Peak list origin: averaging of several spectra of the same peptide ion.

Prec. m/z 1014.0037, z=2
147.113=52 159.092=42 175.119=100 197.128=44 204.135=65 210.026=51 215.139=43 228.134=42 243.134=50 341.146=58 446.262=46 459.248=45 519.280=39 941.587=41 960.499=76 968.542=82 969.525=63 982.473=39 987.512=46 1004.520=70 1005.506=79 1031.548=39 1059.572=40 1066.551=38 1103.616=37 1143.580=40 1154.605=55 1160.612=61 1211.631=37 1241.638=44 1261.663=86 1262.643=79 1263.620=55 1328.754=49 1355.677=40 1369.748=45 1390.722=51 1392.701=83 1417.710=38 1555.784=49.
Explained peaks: y12 (1261.66), y13 (1392.70), y9 (960.50), y2 (204.14), y11 (1160.61), b3-H2O (341.15), y1 (147.11), y14 (1555.78), y4 (446.26), y11-NH3 (1143.58), y10 (1059.57)
Rank 1: DKS[+27.9949]LYMTTVTADNILEGK
Conf.: 0.55
Other candidates: DK[+27.9949]SLYMTTVTADNILEGK, 0.35; [+27.9949]-DKSLYMTTVTADNILEGK, 0.10
Source protein: Galactofuranose-binding protein YtfQ (ytfQ, P39325); Residues: 118-135; Organism: Escherichia coli

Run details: Origin (species): Escherichia coli. Acquired with HCD fragmentation.